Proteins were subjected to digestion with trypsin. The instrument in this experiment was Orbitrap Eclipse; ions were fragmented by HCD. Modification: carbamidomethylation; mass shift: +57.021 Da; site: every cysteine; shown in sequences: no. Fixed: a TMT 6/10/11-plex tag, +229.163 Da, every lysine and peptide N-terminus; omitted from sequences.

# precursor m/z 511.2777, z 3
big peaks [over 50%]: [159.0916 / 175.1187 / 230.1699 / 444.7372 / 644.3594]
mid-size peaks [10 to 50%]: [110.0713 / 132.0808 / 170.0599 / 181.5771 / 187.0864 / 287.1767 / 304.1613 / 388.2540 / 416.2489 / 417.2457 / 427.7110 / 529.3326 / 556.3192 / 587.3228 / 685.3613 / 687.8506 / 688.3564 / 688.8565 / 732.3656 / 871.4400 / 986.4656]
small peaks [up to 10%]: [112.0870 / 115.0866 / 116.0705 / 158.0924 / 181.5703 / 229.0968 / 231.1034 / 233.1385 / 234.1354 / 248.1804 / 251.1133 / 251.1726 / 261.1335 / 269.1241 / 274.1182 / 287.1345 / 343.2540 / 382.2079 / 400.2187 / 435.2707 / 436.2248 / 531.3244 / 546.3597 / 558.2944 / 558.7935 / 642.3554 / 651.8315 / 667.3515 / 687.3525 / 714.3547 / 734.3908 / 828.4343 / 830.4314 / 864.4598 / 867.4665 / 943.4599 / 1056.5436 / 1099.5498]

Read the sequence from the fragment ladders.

Converting the precursor at m/z 511.2777 (3+) to neutral mass gives 1530.811 Da.

The y-ion series, read from the C-terminus, with a start of 19.018 (water plus a proton):
y1 175.1187: +156.1009 = R
y2 304.1613: +129.0426 = E
y3 417.2457: +113.0844 = L/I
MH+ minus the last y ion: 1114.57 = a stretch of undetermined residues

Reading from the N-terminal end, the b series starts at a proton (1.007):
b1 416.2489: +415.2416 = W with the terminal +229.16
b2 529.3326: +113.0837 = L/I
b3 644.3594: +115.0268 = D
b4 830.4314: +186.0720 = W

From b 830.4314, y 417.2457 and the neutral mass: 285.15 = tentatively E + R, or V + W, order unknown

So far the sequence reads WLDW<285.15>LER, with masses in place of the unread parts. Any L could be I.

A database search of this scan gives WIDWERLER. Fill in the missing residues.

285.15 = ER (calculated 285.144)
Calculated mass 1530.815 Da; observed 1530.811 Da.

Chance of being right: 0.99
Assigned peaks:
m/z 112.0870: R-NH3 immonium
m/z 158.0924: y1-NH3
m/z 159.0916: W immonium
m/z 175.1187: y1
m/z 230.1699: cleaved tag
m/z 287.1345: y2-NH3
m/z 287.1767: y4^2+
m/z 304.1613: y2
m/z 388.2540: a1
m/z 400.2187: y3-NH3
m/z 416.2489: b1
m/z 417.2457: y3
m/z 436.2248: y6-NH3^2+
m/z 444.7372: y6^2+
m/z 529.3326: b2
m/z 556.3192: y4-NH3
m/z 558.2944: b6^2+
m/z 558.7935: y8^2+
m/z 644.3594: b3
m/z 685.3613: y5-NH3
m/z 830.4314: b4
m/z 871.4400: y6-NH3
m/z 986.4656: y7-NH3
m/z 1099.5498: y8-NH3